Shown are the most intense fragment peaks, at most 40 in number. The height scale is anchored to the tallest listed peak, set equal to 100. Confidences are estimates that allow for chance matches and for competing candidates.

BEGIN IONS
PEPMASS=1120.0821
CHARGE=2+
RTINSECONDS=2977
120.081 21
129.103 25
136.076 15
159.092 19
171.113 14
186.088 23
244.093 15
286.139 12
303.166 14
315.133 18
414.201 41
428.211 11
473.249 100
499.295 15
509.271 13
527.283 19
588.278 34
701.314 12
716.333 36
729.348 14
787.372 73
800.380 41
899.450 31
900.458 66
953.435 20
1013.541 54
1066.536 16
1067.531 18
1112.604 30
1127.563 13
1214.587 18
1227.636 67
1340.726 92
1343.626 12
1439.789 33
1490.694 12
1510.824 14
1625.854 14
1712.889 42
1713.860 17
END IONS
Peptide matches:
  VADQISDAVLDVLLAQDPNSR (90%)
Error: +0.2 ppm | Matched intensity: 77% | Bonds covered: 16 of 20 | Source protein: S-adenosylmethionine synthase (metK, Q729A3) | Position in protein: 23-43 | Organism: Nitratidesulfovibrio vulgaris | Precursor neutral mass: 2238.150 Da
Fragment assignments: b2 (171.113), internal-DQ (244.093), b3 (286.139), internal-ADQ (315.133), b4 (414.201), y4 (473.249), b5-H2O (509.271), b5 (527.283), y5 (588.278), y6 (716.333), b7 (729.348), y7 (787.372), b8 (800.380), b9 (899.450), y8 (900.458), y9 (1013.541), y10 (1112.604), b11 (1127.563), y11 (1227.636), y12 (1340.726), y13 (1439.789), y14 (1510.824), y15 (1625.854), y16 (1712.889)

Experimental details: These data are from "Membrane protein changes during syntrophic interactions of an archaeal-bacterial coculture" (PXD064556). Species listed for the study: Nitratidesulfovibrio vulgaris str. Hildenborough and Methanococcus maripaludis S2. Experimental condition: material: whole cells; medium: CCMA medium, anaerobic, 37 °C; time: stationary phase. The proteins had been digested by trypsin. Which instrument and fragmentation? Orbitrap Exploris 480 and HCD.